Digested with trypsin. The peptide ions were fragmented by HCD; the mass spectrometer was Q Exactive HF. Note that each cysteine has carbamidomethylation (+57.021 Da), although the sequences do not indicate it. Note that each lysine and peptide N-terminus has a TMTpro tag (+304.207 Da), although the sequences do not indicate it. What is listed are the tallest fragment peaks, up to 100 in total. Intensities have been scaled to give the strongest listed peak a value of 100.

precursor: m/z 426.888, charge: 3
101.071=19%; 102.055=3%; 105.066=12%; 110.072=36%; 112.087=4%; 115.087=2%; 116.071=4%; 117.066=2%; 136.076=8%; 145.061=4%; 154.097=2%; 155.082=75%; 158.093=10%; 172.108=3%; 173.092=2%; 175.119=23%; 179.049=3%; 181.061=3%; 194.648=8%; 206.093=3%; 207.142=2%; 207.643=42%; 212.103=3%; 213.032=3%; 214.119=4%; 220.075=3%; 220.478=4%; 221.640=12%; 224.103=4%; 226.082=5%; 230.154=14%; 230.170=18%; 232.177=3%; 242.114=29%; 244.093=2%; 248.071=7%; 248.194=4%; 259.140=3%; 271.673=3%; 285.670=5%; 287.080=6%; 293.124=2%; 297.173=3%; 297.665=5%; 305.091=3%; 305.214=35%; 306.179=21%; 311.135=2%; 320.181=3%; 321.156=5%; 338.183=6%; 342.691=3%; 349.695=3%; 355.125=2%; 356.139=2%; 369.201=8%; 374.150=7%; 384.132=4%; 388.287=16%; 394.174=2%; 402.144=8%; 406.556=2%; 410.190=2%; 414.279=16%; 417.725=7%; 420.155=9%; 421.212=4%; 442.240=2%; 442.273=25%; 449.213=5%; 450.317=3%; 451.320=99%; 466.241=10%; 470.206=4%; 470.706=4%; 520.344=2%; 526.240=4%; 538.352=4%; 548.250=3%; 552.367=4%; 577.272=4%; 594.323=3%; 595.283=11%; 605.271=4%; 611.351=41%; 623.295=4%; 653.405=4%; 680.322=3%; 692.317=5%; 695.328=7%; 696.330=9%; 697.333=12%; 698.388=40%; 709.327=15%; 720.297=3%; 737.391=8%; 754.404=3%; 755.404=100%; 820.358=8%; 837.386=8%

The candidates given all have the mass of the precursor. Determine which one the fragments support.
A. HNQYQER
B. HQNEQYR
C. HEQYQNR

It's B: HQNEQYR. Matched b and y ions: 6 for A, 10 for B and 4 for C.

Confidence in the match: 0.99
Assignments: y1 = 175.119 | y2 = 338.183 | y3 = 466.241 | y4 = 595.283 | y5 = 709.327 | y6 = 837.386 | b1 = 442.273 | b1^2 = 221.640 | b2^2 = 285.670 | b3^2 = 342.691 | y1-NH3 = 158.093 | y2-NH3 = 321.156 | y3-NH3 = 449.213 | y4-H2O = 577.272 | y6-NH3 = 820.358 | y6-H2O^2 = 410.190 | a1 = 414.279 | precursor-NH3^3 = 421.212 | immonium Q = 101.071 | immonium E = 102.055 | immonium H = 110.072 | immonium R-NH3 = 112.087 | immonium Y = 136.076 | cleaved tag = 305.214